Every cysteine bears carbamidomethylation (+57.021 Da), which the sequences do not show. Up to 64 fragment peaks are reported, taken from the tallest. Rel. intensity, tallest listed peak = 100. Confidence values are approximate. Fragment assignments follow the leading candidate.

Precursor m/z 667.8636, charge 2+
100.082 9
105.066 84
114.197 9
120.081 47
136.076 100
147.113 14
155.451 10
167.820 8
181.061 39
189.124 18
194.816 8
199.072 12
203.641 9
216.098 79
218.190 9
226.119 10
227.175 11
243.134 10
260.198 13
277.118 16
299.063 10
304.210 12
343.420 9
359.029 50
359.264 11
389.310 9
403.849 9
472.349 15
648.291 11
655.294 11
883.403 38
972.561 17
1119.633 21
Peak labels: y(1) 147.113, y(2) 260.198, y(3) 359.264, y(4) 472.349, y(8) 972.561, y(9) 1119.633, b(2) 216.098, b(2)-NH3 199.072, imm. F 120.081
Candidate: SQFEELEIVLK
Confidence in the match: firm, 99%
PTMs: none
Theoretical neutral mass: 1333.7129 Da
Cleavages seen: 6 of 10
Protein match: Kinectin (KTN1, Q86UP2)
Taxon: Homo sapiens
Measured neutral mass: 1333.713 Da

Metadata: The sample material stems from Homo sapiens. Label-free quantitative proteomics of microvessels isolated from human brain samples to measure drug-metabolizing enzymes, transporters and other proteins for use in physiologically based pharmacokinetic models. The samples are individual donor brains. Conditions of this sample: material: brain microvessels; extract: tryptic peptides (FASP). Proteolysis was carried out with trypsin. These are HCD spectra acquired on Q Exactive HF.